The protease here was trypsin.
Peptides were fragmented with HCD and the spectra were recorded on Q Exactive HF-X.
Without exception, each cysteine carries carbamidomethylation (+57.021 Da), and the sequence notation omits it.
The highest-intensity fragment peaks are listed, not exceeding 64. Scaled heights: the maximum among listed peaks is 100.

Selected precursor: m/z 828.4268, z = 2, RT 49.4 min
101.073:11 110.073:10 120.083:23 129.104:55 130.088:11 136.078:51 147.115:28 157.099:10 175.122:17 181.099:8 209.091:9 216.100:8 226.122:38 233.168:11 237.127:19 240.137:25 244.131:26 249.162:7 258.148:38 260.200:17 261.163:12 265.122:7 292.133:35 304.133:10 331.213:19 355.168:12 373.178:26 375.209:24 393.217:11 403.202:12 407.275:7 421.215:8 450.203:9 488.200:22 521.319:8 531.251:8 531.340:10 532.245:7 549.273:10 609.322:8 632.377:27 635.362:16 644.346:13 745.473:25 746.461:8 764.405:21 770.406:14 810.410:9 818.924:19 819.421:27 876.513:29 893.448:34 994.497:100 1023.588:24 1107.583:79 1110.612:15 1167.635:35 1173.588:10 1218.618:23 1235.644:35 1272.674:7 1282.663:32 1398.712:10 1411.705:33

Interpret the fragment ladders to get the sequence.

Taking the precursor at m/z 828.4268 with its charge of 2+, we get a neutral mass of 1654.839 Da.

We read the y series from the C-terminus, starting from water plus a proton (19.018):
y1 147.115: +128.097 = K
y2 260.200: +113.085 = L/I
y3 407.275: +147.075 = F
y4 521.319: +114.044 = N
y5 635.362: +114.043 = N
y6 764.405: +129.043 = E
y7 893.448: +129.043 = E
y8 994.497: +101.049 = T
y9 1107.583: +113.086 = L/I
y10 1235.644: +128.061 = Q
y11 1398.712: +163.068 = Y
MH+ - last y ion: 257.13 = a gap that may be A + W, or E + K, or R + T (this step gives no order)

b ions: N-terminus first, starting mass one proton (1.007):
b ion 157.099: +156.092 = a gap that may be R, or G + V (this step gives no order)
b ion 258.148: +101.049 = T
b ion 421.215: +163.067 = Y
b ion 549.273: +128.058 = Q

Reading, N- to C-terminus: [gap 156.092]TYQLTEENNFLK (unresolved stretches are given as masses). I and L are not distinguished.

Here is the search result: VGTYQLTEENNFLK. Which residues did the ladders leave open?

The gap of 156.092 is VG, calculated 156.090.
Its calculated mass is 1654.820 Da, and the precursor gives 1654.839.

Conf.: 0.99
Interpreted peaks: y1+ +K = 147.115 | y2+ +L = 260.200 | y3+ +F = 407.275 | y4+ +N = 521.319 | y5+ +N = 635.362 | y6+ +E = 764.405 | y7+ +E = 893.448 | y8+ +T = 994.497 | y9+ +L = 1107.583 | y10+ +Q = 1235.644 | y11+ +Y = 1398.712 | b2+ +VG = 157.099 | b3+ +T = 258.148 | b4+ +Y = 421.215 | b5+ +Q = 549.273 | y1-NH3+ = 130.088 | y10-NH3+ = 1218.618 | y10-H2O++ = 609.322 | b3-H2O+ = 240.137 | b4-H2O+ = 403.202 | b5-NH3+ = 532.245 | b6-H2O+ = 644.346 | a2+ = 129.104 | a4+ = 393.217 | precursor-H2O++ = 819.421 | FL-CO internal = 233.168 | TY-CO internal = 237.127 | FL internal = 261.163 | TY internal = 265.122 | YQ internal = 292.133 | NFL internal = 375.209 | GTYQ internal = 450.203 | imm. Q = 101.073 | imm. F = 120.083 | imm. Y = 136.078